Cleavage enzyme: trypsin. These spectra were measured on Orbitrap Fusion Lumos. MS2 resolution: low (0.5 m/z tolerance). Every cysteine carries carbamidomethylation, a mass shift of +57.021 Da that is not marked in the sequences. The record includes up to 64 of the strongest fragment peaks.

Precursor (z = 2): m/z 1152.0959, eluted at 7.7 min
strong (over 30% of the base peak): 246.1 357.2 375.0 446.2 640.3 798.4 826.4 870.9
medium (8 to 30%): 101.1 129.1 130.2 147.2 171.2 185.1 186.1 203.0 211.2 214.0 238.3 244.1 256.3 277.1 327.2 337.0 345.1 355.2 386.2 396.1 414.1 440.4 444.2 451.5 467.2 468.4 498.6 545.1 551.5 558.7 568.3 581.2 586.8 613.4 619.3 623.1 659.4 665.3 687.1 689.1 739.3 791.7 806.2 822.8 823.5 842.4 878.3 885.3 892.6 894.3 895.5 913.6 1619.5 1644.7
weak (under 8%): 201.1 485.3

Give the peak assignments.
y1 147.2, y2 246.1, y3 375.0, y4 446.2, y5 545.1, y7 659.4, y15++ 739.3, b2 256.3, b3 355.2, b4 468.4, b6 640.3, b8 826.4, b9 913.6, b12++ 586.8, b16 1644.7, y1-NH3 130.2, y3-H2O 357.2, b2-H2O 238.3, b4-NH3 451.5, b9-H2O 895.5, b18-H2O++ 870.9, a3 327.2, a4 440.4, a8 798.4, a1 or y1-H2O 129.1

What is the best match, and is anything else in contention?
RVVLGDSVSTGTTDQQGGVAEVK [99%]

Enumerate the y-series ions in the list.
y1, y2, y3, y4, y5, y7 and y15.

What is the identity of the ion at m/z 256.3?
m/z 256.3 is assigned as b2, that is, the first 2 residues (RV), charge 1+.

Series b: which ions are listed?
b2, b3, b4, b6, b8, b9, b12 and b16.